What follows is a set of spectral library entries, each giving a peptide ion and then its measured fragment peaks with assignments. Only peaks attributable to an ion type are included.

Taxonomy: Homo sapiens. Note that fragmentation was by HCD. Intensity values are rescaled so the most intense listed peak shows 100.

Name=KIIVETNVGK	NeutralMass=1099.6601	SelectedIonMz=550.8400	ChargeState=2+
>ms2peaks
129.103=100 y1-18
130.086=3 y1-17
147.113=5 y1
185.166=3 internal-IV-28
186.125=4 y2-18
199.181=3 internal-II-28
204.135=14 y2
213.160=3 internal-IV
214.192=4 a2
224.176=6 b2-18
225.160=6 b2-17
227.176=3 internal-II
242.187=13 b2
303.204=7 y3
315.168=3 y6-18(2+)
327.277=5 a3
337.261=5 b3-18
338.245=3 b3-17
345.141=3 internal-ETN
355.271=9 b3
400.220=2 y4-17
417.248=6 y4
426.344=2 a4
443.252=2 internal-IVET
444.210=6 internal-VETN
454.339=4 b4
518.296=17 y5
542.326=9 precursor-17(2+)
629.326=3 y6-18
647.338=25 y6
728.395=2 y7-18
746.407=43 y7
781.454=2 b7-17
798.474=4 b7
841.481=2 y8-18
842.467=2 y8-17
859.492=94 y8
897.540=4 b8
954.569=3 b9
972.577=33 y9
Conf.: firm, 99%